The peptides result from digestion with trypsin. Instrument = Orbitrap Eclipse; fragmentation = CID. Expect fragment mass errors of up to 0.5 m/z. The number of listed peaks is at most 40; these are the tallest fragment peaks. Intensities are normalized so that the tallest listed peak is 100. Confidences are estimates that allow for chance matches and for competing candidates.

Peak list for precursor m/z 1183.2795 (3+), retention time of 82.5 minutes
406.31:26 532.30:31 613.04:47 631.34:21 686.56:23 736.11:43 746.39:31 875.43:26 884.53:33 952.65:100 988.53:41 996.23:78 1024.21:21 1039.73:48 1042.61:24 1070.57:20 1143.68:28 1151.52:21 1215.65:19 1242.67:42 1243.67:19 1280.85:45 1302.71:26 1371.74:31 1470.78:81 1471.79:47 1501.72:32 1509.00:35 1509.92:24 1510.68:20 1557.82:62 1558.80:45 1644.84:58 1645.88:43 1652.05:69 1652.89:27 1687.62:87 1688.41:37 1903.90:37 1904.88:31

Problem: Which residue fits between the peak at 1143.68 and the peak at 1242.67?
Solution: The match is valine (V): gap 98.99, residue mass 99.07.

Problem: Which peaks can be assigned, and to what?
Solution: 532.30 is y(5); 746.39 is y(7); 875.43 is y(8); 988.53 is y(9); 1215.65 is y(11); 1302.71 is y(12); 1501.72 is y(14); 1903.90 is y(18); 952.65 is y(18)^2; 996.23 is y(19)^2; 1039.73 is y(20)^2; 406.31 is b(1); 884.53 is b(6); 1042.61 is b(8); 1143.68 is b(9); 1242.67 is b(10); 1371.74 is b(11); 686.56 is b(11)^2; 1470.78 is b(12); 1557.82 is b(13); 1644.84 is b(14); 1024.21 is b(18)^2; 1280.85 is b(23)^2; 1509.00 is b(27)^2; 1652.05 is b(30)^2; 1687.62 is b(31)^2; 1070.57 is y(10)-17; 631.34 is y(6) or b(3); 1243.67 is b(10) isotope; 1471.79 is b(12) isotope; 1558.80 is b(13) isotope; 1645.88 is b(14) isotope; 1904.88 is y(18) isotope

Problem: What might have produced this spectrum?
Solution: [TMTpro]-TPQGPVSATVEVSSPTGFAQSQVLEDVSQAAR 99%

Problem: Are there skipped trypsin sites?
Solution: No missed sites.